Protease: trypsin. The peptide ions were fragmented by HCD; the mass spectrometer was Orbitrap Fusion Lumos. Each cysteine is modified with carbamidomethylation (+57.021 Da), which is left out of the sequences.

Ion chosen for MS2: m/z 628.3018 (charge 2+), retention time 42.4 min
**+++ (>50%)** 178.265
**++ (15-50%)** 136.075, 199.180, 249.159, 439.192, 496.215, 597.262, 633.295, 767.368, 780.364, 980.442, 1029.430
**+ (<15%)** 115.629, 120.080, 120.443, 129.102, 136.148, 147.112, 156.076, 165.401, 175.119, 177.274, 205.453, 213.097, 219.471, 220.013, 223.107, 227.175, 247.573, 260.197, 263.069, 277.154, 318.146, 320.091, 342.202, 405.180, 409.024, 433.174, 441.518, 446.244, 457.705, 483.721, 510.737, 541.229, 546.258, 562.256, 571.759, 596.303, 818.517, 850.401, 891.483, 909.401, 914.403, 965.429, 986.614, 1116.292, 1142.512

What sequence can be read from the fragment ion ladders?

The precursor's neutral mass is 1254.589 Da, given m/z 628.3018 and charge 2+.

y series read C-terminus first; origin at water plus a proton (19.018):
y1 156.076: +137.058 = H
y2 213.097: +57.021 = G
y4 439.192: +226.095 = a mass that would fit E + P
y5 496.215: +57.023 = G
y6 597.262: +101.047 = T
y8 767.368: +170.106 = a mass that would fit A + V, or G + L/I
y9 914.403: +147.035 = M(+15.99)
y10 1029.430: +115.027 = D
y11 1142.512: +113.082 = L/I
From the end of the y ladder to the whole peptide (MH+): 113.08 = L/I

Start at 1.007 (a proton) and follow the b series from the N-terminus:
b2 227.175: +226.168 = a mass that would fit L/I + L/I
b3 342.202: +115.027 = D
b5 546.258: +204.056 = a mass that would fit G + M(+15.99)

Between the cleavages of b 546.258 and y 767.368, by the precursor mass: 57.02 = G
Between the cleavages of b 546.258 and y 597.262, by the precursor mass: 113.08 = L/I

Sequence with mass gaps: LLDM[+15.9949]GLTG[226.095 Da]GH. L stands for leucine or isoleucine, which have the same mass.

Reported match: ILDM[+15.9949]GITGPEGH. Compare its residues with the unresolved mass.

The gap of 226.095 is PE, calculated 226.095.
Its calculated mass is 1254.591 Da, and the precursor gives 1254.589.

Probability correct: 99%
Interpreted peaks: y1 (156.08), y2 (213.10), y4 (439.19), y5 (496.22), y6 (597.26), y8 (767.37), y9 (914.40), y9(2+) (457.71), y10 (1029.43), y11 (1142.51), y11(2+) (571.76), b2 (227.18), b3 (342.20), b5 (546.26), y9-64 (850.40), y10-64 (965.43), a2 (199.18), prec-64(2+) (596.30), int M[+15.9949]GI (318.15), int DM[+15.9949]G (320.09), int LDM[+15.9949]G (433.17)